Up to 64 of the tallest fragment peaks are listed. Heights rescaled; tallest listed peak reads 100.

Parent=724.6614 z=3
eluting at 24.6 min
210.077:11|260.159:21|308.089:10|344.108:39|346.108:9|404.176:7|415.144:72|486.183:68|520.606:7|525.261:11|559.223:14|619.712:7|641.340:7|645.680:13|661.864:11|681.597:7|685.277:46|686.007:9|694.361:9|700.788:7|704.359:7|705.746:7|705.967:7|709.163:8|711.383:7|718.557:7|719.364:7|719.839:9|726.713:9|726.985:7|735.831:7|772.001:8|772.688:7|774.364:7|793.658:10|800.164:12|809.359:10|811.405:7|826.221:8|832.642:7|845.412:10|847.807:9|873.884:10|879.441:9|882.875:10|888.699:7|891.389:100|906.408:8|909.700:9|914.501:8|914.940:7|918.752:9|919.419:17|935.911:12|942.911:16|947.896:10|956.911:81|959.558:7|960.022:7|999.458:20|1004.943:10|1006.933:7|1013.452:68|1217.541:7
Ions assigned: 260.16 = y2+; 344.11 = b3+; 415.14 = b4+; 486.18 = b5+; 685.28 = b7+; 735.83 = y12-NH3++; 882.88 = b16-NH3++; 891.39 = b16++; 914.94 = y16++; 947.90 = b17-H2O++; 956.91 = b17++; 1004.94 = b18-NH3++; 1013.45 = b18++; 1217.54 = b11+
Leading candidate: [Acetyl]-GEDAAQAEKFQHPNTDMLQ (prob. 90%)
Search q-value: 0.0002; Organism: Mus musculus; Stretches of unproven order: G1-D3, Q6-A7, E8-Q11, H12-D16

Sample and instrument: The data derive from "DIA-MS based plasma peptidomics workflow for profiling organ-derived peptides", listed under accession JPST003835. The origin of the sample is Mus musculus. Sample details: material: kidney; extract: endogenous peptide extract. No protease was added before measurement. The peptides were measured on timsTOF HT.